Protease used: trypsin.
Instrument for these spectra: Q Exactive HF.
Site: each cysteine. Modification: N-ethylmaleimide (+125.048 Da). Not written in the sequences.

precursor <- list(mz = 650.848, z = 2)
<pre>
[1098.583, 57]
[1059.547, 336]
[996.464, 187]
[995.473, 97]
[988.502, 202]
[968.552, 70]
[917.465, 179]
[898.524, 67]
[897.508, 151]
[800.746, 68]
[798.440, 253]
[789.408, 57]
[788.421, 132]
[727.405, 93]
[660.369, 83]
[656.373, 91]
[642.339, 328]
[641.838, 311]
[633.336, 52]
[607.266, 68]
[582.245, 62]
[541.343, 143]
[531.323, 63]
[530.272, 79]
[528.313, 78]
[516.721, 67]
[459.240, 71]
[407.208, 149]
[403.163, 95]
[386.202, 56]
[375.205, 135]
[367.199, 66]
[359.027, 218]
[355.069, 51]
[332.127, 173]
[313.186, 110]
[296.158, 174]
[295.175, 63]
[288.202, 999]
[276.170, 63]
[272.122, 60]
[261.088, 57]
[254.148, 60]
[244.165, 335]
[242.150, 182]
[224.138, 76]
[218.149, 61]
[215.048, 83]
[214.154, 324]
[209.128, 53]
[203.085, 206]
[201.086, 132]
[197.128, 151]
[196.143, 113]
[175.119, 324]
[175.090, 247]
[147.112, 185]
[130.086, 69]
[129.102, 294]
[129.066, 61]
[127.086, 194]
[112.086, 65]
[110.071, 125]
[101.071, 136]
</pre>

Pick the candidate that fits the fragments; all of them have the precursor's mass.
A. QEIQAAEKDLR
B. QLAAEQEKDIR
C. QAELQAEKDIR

The answer is B.

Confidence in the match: 99%
Peak annotations: 175.119: y1+, 288.202: y2+, 531.323: y4+, 660.369: y5+, 788.421: y6+, 917.465: y7+, 459.240: y7++, 988.502: y8+, 1059.547: y9+, 530.272: y9++, 242.150: b2+, 313.186: b3+, 386.202: y3-NH3+, 224.138: b2-H2O+, 295.175: b3-H2O+, 296.158: b3-NH3+, 367.199: b4-NH3+, 995.473: b9-H2O+, 996.464: b9-NH3+, 101.071: a1+, 214.154: a2+, 641.838: precursor-H2O++, 642.339: precursor-NH3++, 201.086: internal AE, 272.122: internal AAE, 112.086: immonium R-NH3